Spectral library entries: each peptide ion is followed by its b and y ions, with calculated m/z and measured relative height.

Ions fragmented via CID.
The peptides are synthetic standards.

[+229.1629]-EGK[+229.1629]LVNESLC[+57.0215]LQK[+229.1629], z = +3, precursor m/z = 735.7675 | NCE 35
1428.846, 3 [b9]
1319.719, 2 [y9]
1315.762, 11 [b8]
1228.730, 3 [b7]
1220.651, 12 [y8]
1106.608, 7 [y7]
1099.688, 3 [b6]
985.645, 8 [b5]
977.565, 24 [y6]
924.045, 36 [y12 2+]
915.513, 37 [b12 2+]
895.534, 6 [y11 2+]
890.533, 16 [y5]
886.576, 10 [b4]
851.484, 30 [b11 2+]
794.942, 72 [b10 2+]
777.449, 55 [y4]
773.492, 10 [b3]
716.905, 38 [y10 2+]
714.927, 92 [b9 2+]
660.363, 7 [y9 2+]
658.385, 100 [b8 2+]
617.418, 45 [y3]
614.869, 64 [b7 2+]
610.829, 1 [y8 2+]
553.807, 3 [y7 2+]
550.347, 39 [b6 2+]
504.334, 35 [y2]
493.326, 47 [b5 2+]
489.286, 2 [y6 2+]
443.792, 26 [b4 2+]
416.234, 7 [b2]
389.228, 1 [y4 2+]
387.250, 6 [b3 2+]
376.276, 46 [y1]
359.213, 10 [b1]

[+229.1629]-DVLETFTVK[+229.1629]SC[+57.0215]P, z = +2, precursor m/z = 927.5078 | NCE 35
1578.914, 1 [b10]
1509.818, 7 [y11]
1491.882, 3 [b9]
1410.750, 12 [y10]
1297.666, 16 [y9]
1168.623, 25 [y8]
1134.624, 6 [b8]
1067.576, 17 [y7]
1035.556, 11 [b7]
934.508, 8 [b6]
920.507, 2 [y6]
869.976, 100 [b11 2+]
819.460, 11 [y5]
789.961, 34 [b10 2+]
787.440, 16 [b5]
755.413, 2 [y11 2+]
746.445, 36 [b9 2+]
720.391, 27 [y4]
705.879, 2 [y10 2+]
686.392, 30 [b4]
557.350, 20 [b3]
444.266, 18 [b2]
345.197, 20 [b1]

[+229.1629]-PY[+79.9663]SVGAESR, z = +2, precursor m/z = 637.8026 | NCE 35
1100.486, 11 [b8]
1013.454, 100 [b7]
948.382, 3 [y8]
884.412, 32 [b6]
813.375, 23 [b5]
756.353, 23 [b4]
705.353, 6 [y7]
657.285, 6 [b3]
618.321, 8 [y6]
570.253, 6 [b2]
519.252, 21 [y5]
474.695, 2 [y8 2+]
462.231, 9 [y4]
391.194, 8 [y3]
262.151, 66 [y2]
231.619, 1 [y4 2+]

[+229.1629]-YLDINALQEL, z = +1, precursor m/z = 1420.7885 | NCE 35
1289.694, 100 [b9]
1160.651, 80 [b8]
1032.593, 87 [b7]
919.509, 79 [b6]
848.472, 51 [b5]
734.429, 28 [b4]
621.345, 73 [b3]
506.318, 9 [b2]

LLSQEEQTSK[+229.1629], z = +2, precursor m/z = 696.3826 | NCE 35
1278.674, 1 [y9]
1165.590, 14 [y8]
1078.558, 4 [y7]
1016.490, 21 [b9]
950.499, 38 [y6]
929.457, 25 [b8]
828.410, 26 [b7]
821.457, 58 [y5]
700.351, 1 [b6]
692.414, 3 [y4]
639.841, 15 [y9 2+]
583.299, 85 [y8 2+]
571.309, 26 [b5]
564.355, 100 [y3]
539.783, 17 [y7 2+]
475.753, 4 [y6 2+]
463.308, 88 [y2]
442.266, 10 [b4]
376.276, 78 [y1]
314.207, 6 [b3]
227.175, 6 [b2]